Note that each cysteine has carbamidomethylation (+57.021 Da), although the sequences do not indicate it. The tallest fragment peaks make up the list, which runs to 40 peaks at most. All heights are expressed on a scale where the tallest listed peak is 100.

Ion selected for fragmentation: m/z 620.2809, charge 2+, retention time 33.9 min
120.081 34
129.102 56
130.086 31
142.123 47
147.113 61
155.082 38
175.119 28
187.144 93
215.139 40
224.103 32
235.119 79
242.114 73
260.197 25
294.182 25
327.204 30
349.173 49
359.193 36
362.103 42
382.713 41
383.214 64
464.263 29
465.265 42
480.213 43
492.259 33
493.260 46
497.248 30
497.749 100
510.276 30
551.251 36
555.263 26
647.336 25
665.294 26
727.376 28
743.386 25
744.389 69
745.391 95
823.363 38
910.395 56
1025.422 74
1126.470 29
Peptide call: LTDSGTNAMSDK
Conf.: 0.99
Calculated mass: 1238.5449 Da | Precursor mass error: +1.9 ppm | Intensity explained: 35% | Cleavages seen: 9 of 11 | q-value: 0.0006 | Protein: Tyrosine phenol-lyase (tpl, Q8RHM6) | Position in protein: 51-62 | Neutral mass: 1238.547 Da | Cleavage: one end was not made by the enzyme | Order not fixed by the main ion series: G5-T6, S10-D11
Ion assignments: a2 (187.144); y10 (1025.422); y1 (147.113); y9 (910.395); y1-H2O (129.102); y3 (349.173); y4 (480.213); b2 (215.139); y8 (823.363); y5 (551.251); y1-NH3 (130.086); y11 (1126.470); y6 (665.294)

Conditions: The material is from Fusobacterium nucleatum subsp. nucleatum ATCC 23726. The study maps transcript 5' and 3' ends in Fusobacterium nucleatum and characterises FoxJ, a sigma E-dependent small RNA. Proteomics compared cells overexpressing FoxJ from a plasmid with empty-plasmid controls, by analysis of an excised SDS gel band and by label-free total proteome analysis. Experimental condition: strain: ATCC 23726; material: cells; genome: NZ_CP028109.1. The proteins had been digested by trypsin. How were the spectra acquired? On Orbitrap Fusion, using HCD.